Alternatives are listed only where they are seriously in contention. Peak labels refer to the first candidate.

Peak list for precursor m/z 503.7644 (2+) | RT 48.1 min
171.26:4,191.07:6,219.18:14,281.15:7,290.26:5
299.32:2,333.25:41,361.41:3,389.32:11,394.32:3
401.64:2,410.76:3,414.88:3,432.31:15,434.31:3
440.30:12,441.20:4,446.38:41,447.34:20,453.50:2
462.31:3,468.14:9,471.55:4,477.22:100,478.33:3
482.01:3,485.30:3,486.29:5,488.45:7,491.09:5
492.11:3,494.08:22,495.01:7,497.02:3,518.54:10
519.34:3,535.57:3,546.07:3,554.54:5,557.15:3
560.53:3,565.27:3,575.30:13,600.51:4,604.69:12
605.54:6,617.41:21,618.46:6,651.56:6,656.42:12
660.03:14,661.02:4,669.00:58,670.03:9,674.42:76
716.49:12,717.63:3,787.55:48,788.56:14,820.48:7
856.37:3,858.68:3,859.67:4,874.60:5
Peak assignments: 518.54 is y5, 674.42 is y6 +R, 219.18 is b2 +FA, 617.41 is b5 +NRQ, 333.25 is y3 or b3, 656.42 is b6-H2O or y6-H2O, 519.34 is y5 iso1, 618.46 is b5 iso1
Matches:
1) FANRQGSAR - about even

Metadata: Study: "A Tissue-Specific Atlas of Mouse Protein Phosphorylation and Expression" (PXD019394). This sample is of Mus musculus origin. The sample: run type: fraction series; material: brain; extract: whole proteome, in-gel tryptic digest; fraction: 3. The proteins underwent trypsin digestion. Spectra from LTQ Orbitrap, fragmentation method CID. Fragments were measured at unit resolution, so match them within 0.5 m/z.